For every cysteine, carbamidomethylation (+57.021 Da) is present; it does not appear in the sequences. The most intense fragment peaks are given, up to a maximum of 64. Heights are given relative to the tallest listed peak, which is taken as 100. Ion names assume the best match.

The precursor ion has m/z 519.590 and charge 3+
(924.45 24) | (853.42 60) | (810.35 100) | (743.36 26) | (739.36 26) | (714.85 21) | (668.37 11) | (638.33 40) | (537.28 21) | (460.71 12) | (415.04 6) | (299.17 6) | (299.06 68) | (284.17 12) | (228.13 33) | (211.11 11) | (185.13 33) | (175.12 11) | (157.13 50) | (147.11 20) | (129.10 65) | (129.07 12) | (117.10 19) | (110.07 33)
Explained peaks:
147.11,y1 +K
284.17,y2 +H
299.17,y5^2+ +EAI
668.37,y6 +A
714.85,y13^2+
743.36,y14^2+ +G
129.07,b2 +AG
129.10,y1-18
110.07,immonium H
Peptide: AGSDDTDKVAEAIHK [0.90]
Modified residues: none | Molecular formula: C64H105N19O26 | Calculated mass: 1555.7478 Da | Organism: Pseudomonas putida | Residues whose order the peaks leave open: S3-V9, E11-I13

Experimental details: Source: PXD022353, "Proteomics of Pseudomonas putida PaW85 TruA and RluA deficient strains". This sample is of Pseudomonas putida KT2440 origin. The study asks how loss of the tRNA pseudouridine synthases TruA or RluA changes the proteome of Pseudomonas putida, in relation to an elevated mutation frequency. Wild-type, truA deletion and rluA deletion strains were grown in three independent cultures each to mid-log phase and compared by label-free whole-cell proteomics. Sample details: strain: PaW85 (KT2440 isogenic); material: whole cells; genotype: wild type; medium: M9 glucose + casamino acids; time: mid-log phase. The proteins underwent trypsin digestion. For these measurements the instrument was LTQ Orbitrap XL.